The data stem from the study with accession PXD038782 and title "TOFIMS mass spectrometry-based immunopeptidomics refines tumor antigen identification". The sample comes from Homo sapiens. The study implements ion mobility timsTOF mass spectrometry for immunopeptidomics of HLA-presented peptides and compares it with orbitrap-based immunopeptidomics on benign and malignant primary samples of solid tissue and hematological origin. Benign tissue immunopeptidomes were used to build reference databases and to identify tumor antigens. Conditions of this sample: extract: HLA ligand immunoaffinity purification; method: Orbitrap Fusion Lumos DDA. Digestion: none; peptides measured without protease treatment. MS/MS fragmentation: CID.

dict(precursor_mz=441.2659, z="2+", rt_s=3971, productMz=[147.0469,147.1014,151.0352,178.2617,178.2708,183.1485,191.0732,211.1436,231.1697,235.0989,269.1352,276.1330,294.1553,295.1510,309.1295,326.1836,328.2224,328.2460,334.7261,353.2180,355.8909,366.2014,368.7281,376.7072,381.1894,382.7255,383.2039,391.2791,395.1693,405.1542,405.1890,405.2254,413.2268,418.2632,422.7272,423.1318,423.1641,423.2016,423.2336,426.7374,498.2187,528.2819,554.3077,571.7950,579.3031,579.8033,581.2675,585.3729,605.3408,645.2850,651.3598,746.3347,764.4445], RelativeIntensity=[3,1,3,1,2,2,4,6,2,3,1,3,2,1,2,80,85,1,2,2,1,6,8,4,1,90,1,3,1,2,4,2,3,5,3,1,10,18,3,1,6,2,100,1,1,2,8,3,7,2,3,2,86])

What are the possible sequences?
HGVFLPLV
Match probability: 90%
Next best: none

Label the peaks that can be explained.
y(2)+ 231.1697 | y(3)+ 328.2224 | b(3)+ 294.1553 | b(5)+ 554.3077 | b(6)+ 651.3598 | b(6)++ 326.1836 | b(7)+ 764.4445 | b(7)++ 382.7255 | int LP-CO 183.1485 | int LP 211.1436

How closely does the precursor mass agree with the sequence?
Calculated m/z 441.2658 implies an error of +0.2 ppm.

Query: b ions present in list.
b3, b5, b6 and b7.

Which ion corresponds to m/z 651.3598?
The ion observed at m/z 651.3598 is b(6)+. It represents the first 6 residues (HGVFLP), charge 1+.

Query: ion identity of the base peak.
The ion at m/z 554.3077 is b(5)+, corresponding to the first 5 residues (HGVFL), charge 1+.